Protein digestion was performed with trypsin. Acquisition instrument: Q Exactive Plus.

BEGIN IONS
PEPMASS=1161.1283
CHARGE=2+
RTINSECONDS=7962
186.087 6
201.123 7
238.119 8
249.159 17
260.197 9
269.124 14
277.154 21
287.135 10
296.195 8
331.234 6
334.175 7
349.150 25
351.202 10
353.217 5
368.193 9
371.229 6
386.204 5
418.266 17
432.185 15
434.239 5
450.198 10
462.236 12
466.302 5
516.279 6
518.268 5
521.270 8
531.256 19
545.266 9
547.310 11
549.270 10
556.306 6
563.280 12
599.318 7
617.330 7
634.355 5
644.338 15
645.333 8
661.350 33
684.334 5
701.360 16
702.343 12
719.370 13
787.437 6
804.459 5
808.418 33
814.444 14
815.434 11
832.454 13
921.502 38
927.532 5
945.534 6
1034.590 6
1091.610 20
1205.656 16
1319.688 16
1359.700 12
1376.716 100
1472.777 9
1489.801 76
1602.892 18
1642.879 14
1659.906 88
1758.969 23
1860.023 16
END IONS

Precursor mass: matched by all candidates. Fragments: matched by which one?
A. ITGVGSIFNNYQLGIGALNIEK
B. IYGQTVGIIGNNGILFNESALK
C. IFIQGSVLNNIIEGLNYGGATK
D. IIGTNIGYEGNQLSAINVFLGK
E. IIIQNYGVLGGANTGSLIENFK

Choose B, IYGQTVGIIGNNGILFNESALK. A count of matched b and y ions gives 1 for A, 24 for B, 0 for C, 2 for D and 0 for E.

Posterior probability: 99%
Annotation: 186.087 GQ internal; 201.123 TV internal; 249.159 a2; 260.197 y2; 269.124 GQT-H2O internal; 277.154 b2; 287.135 GQT internal; 331.234 y3; 334.175 b3; 349.150 YGQ internal; 371.229 TVGI internal; 386.204 GQTV internal; 418.266 y4; 434.239 a4; 450.198 YGQT internal; 462.236 b4; 545.266 b5-H2O; 547.310 y5; 563.280 b5; 644.338 b6-H2O; 645.333 b6-NH3; 661.350 y6; 701.360 b7-H2O; 702.343 b7-NH3; 719.370 b7; 804.459 a8; 808.418 y7; 814.444 b8-H2O; 815.434 b8-NH3; 832.454 b8; 921.502 y8; 927.532 b9-H2O; 945.534 b9; 1034.590 y9; 1091.610 y10; 1205.656 y11; 1319.688 y12; 1359.700 y13-NH3; 1376.716 y13; 1472.777 y14-NH3; 1489.801 y14; 1602.892 y15; 1642.879 b16-H2O; 1659.906 y16; 1758.969 y17; 1860.023 y18